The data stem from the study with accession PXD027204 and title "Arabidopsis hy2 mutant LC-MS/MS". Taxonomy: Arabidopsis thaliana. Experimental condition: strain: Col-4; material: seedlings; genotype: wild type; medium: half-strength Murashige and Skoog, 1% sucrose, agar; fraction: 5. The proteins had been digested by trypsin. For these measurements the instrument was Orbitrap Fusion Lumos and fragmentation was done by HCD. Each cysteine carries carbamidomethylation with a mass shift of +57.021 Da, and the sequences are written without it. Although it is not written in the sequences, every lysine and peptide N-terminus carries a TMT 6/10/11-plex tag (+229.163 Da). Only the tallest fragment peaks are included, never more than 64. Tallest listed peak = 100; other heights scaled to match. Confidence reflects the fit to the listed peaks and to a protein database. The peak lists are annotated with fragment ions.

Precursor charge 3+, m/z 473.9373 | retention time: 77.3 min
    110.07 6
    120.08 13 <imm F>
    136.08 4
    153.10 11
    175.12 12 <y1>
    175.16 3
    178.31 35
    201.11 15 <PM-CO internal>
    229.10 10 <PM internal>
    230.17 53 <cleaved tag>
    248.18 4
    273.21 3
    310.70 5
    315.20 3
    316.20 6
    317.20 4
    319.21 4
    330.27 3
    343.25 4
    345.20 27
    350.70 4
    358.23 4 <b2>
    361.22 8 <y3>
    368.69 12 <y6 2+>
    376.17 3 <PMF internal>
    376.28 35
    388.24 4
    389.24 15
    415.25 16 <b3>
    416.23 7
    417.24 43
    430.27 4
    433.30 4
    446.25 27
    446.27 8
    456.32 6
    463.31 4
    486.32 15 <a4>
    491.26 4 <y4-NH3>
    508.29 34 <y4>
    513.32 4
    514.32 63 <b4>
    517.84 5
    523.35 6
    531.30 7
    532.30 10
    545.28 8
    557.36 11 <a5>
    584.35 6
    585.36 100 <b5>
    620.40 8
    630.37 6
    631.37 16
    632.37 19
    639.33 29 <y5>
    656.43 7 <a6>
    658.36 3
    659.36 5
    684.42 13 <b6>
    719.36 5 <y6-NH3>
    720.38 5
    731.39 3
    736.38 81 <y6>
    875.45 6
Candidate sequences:
  GAGVAVPMFSVR [0.99]
Monoisotopic mass: 1418.7907 Da; Intensity explained: 56%; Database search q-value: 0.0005; Observed mass: 1418.790 Da; Order not shown by the fragments: G1-A2, S10-V11